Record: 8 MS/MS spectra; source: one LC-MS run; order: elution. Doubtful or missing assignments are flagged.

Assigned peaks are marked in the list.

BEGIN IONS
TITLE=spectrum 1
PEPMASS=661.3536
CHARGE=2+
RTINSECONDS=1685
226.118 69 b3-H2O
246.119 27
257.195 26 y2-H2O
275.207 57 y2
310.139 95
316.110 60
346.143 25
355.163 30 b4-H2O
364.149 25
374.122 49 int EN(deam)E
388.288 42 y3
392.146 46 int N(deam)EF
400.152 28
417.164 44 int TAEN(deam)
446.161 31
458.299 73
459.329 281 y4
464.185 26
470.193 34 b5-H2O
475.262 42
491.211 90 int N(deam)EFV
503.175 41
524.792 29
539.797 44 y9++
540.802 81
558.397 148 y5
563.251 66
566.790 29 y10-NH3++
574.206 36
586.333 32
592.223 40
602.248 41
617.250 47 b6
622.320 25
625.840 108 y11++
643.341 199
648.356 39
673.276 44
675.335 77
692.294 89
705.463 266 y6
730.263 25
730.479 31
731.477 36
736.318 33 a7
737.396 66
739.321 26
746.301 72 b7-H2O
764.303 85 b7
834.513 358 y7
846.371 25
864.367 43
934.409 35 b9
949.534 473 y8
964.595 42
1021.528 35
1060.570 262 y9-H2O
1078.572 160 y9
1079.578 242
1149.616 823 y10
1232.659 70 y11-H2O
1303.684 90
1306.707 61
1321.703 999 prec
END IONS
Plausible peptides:
1) ATAEN(deam)EFVALKK 0.99
Modified residues: deamidation on N5
Mass error: +0.1 ppm
Matched intensity: 71%

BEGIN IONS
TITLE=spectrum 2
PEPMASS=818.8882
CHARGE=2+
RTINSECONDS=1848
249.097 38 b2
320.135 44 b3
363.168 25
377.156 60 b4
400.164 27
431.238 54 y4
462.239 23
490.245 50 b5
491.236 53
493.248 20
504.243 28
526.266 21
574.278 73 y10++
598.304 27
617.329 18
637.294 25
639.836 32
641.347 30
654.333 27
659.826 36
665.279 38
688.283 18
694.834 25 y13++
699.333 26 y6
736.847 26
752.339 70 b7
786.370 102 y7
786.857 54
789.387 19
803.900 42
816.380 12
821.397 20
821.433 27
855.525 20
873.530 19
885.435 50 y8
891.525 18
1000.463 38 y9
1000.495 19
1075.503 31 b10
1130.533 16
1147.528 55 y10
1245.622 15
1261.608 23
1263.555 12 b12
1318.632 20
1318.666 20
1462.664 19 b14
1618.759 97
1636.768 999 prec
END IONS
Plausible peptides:
1) (pyro)-EHAGLFDVSHMGQAR 0.70

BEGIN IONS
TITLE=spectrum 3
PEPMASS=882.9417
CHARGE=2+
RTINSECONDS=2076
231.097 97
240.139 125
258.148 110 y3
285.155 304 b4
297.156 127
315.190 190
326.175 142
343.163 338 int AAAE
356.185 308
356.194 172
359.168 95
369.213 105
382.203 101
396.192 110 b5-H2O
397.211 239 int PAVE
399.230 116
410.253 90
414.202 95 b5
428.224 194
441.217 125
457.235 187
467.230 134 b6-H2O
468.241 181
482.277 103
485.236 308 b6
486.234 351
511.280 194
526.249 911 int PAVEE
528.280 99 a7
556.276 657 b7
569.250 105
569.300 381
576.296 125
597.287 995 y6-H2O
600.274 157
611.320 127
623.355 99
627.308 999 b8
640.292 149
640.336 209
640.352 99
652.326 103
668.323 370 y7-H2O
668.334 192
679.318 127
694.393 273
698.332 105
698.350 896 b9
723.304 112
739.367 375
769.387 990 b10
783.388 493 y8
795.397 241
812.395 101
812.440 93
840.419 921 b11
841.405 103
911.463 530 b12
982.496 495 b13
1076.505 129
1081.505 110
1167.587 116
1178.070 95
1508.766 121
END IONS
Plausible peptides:
1) AAAAEAAAAAAAAPAVEEAPA 0.99
Modified residues: none
Mass error: -0.1 ppm
Matched intensity: 59%
Peptide ends: one end was not made by the enzyme

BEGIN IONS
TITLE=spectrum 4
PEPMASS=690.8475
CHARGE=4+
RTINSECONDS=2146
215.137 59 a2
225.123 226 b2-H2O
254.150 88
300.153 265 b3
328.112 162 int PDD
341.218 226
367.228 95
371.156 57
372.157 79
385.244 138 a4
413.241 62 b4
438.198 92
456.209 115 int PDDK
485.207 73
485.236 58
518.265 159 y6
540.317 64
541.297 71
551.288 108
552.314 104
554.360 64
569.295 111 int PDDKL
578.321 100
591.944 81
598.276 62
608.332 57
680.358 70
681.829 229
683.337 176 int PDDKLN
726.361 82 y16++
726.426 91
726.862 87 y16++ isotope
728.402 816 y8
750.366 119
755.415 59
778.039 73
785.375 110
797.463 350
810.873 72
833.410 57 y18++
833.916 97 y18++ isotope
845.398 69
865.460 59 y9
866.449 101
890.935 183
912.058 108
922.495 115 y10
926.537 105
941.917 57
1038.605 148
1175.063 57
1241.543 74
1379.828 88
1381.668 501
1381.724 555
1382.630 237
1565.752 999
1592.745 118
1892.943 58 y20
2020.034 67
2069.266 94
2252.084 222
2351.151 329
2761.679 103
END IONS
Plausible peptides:
1) ELGIPDDKLNVN(deam)GGAC(cam)ALGHPIGASGAR 0.85
Modified residues: deamidation on N12 and carbamidomethylation on C16
Mass error: -1.9 ppm
Matched intensity: 29%

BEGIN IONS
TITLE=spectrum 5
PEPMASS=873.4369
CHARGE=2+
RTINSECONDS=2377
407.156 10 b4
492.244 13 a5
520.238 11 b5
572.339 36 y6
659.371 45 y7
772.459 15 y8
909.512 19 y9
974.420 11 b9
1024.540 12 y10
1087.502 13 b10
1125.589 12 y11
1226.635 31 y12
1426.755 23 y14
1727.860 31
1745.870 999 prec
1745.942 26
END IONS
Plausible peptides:
1) FGDSITTDHISPAGSIK 0.99
Modified residues: none
Mass error: -2.3 ppm
Matched intensity: 96%
Peptide ends: one end was not made by the enzyme

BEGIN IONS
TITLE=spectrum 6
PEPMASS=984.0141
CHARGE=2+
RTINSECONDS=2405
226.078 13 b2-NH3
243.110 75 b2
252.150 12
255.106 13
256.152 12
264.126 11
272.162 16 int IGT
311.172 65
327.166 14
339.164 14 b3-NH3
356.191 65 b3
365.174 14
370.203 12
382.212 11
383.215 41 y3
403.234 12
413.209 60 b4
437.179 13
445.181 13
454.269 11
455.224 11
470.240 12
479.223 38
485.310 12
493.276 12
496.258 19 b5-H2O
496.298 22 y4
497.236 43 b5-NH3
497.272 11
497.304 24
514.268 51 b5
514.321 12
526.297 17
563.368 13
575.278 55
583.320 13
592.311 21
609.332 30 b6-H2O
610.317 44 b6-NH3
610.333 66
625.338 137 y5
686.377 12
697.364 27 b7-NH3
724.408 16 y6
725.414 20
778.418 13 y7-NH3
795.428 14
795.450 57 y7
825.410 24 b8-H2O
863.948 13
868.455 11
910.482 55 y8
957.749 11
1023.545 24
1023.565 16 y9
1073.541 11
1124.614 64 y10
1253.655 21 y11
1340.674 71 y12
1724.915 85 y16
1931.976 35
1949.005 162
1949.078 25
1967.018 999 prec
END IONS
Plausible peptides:
1) NQIGTLSETIDAVELAHR 0.99
Modified residues: none
Mass error: +0.9 ppm
Matched intensity: 71%
Peptide ends: one end was not made by the enzyme

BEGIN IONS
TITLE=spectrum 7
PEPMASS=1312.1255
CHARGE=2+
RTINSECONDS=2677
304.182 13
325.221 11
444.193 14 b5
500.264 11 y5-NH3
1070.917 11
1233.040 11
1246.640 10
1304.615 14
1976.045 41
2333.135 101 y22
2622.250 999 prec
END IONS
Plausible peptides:
1) ASMPGMM(ox)DTVLNLGLNDETVEGLAK picked at isotope +1 0.30
2) ASMPGM(ox)MDTVLNLGLNDETVEGLAK picked at isotope +1 0.25

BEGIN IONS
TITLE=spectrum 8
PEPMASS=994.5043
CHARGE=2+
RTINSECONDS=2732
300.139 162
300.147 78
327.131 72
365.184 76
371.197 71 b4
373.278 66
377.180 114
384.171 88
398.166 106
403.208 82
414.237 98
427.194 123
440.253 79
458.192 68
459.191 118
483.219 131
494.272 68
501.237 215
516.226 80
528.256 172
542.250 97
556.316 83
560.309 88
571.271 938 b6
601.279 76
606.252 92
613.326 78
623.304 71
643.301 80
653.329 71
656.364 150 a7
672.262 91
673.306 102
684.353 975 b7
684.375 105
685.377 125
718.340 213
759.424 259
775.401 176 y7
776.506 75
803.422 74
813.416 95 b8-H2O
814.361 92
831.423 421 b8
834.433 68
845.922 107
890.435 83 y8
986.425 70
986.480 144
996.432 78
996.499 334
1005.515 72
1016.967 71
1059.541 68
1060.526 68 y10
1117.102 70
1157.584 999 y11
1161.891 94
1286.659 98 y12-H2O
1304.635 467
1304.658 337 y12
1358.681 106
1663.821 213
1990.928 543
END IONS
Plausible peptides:
1) DIAAQ(deam)AIFPAVDPLDSTSR 0.85
Modified residues: deamidation on Q5
Mass error: +2.1 ppm
Matched intensity: 41%

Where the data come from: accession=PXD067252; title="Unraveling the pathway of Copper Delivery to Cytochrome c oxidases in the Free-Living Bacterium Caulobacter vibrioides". Taxon: Caulobacter vibrioides NA1000. Conditions of this sample: strain: NA1000; material: whole cells. Cleaved with trypsin. The mass spectrometer used for acquisition was timsTOF Pro.